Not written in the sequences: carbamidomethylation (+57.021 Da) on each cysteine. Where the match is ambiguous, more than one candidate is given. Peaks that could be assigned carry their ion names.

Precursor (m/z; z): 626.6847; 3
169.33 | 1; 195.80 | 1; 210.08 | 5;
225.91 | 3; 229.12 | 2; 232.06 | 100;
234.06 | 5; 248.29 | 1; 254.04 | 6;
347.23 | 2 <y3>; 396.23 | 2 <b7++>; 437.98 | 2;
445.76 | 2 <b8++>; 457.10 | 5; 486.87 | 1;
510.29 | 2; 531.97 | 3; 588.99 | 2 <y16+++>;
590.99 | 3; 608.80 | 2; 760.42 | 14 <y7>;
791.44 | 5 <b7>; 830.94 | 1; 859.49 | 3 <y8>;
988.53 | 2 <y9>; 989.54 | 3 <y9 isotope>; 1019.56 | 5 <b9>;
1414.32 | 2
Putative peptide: IKHPSEVVEVGQEVTVK, 90%
Mods: none
Formula: C83H140N22O27
Calculated mass: 1877.0258 Da
Precursor error: +3.4 ppm
Explained intensity: 21%
Bond coverage: 6 of 16
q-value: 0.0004

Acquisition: Proteins were digested with trypsin. Instrument and fragmentation method: Q Exactive HF, HCD.